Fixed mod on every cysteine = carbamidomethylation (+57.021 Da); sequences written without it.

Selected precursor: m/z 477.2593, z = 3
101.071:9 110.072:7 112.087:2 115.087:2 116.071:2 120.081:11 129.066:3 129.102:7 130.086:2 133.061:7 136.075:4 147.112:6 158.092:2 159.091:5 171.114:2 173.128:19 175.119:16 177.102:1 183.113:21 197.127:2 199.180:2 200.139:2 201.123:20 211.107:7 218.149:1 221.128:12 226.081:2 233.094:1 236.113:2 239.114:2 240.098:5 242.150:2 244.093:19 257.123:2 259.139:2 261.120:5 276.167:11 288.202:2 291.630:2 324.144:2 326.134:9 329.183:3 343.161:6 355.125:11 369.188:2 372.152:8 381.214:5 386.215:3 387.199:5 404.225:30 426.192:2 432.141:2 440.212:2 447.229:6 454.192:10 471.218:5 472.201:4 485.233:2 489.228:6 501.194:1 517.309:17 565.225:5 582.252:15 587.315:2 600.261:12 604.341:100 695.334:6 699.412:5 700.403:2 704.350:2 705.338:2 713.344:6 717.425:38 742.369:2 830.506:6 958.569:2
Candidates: {"EVDQQLLSIQTR": 0.99}
PTMs: none; Calculated mass: 1428.7573 Da; Error: -0.8 ppm; Intensity explained: 67%; Bonds covered: 8 of 11; Source protein: Tubulin beta-1 chain (Tubb1, A2AQ07); Location: 325-336; Organism: Mus musculus; Order not shown by the fragments: E1-Q4
Marked peaks: 101.071 (Q immonium), 112.087 (R-NH3 immonium), 158.092 (y1-NH3+), 175.119 (y1+), 201.123 (a2+), 211.107 (b2-H2O+), 242.150 (internal-QL), 244.093 (internal-DQ), 257.123 (internal-QQ), 259.139 (y2-NH3+), 276.167 (y2+), 326.134 (b3-H2O+), 329.183 (internal-SIQ), 343.161 (internal-VDQ), 372.152 (internal-DQQ), 386.215 (y3-H2O+), 387.199 (y3-NH3+), 404.225 (y3+), 454.192 (b4-H2O+), 471.218 (internal-VDQQ), 472.201 (b4+), 485.233 (internal-DQQL), 517.309 (y4+), 582.252 (b5-H2O+), 587.315 (y5-NH3+), 600.261 (b5+), 604.341 (y5+), 695.334 (b6-H2O+), 699.412 (y6-H2O+), 700.403 (y6-NH3+), 713.344 (b6+), 717.425 (y6+), 830.506 (y7+), 958.569 (y8+)

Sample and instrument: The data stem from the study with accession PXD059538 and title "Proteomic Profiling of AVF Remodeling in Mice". The specimen is from Mus musculus. The study examines early vascular remodeling after arteriovenous fistula (AVF) creation in mice. Inferior vena cava tissue was collected at postoperative day 7 from AVF and sham-operated male mice and profiled by proteomics to find differentially expressed proteins and pathways. Digestion: trypsin. Which instrument? Q Exactive HF.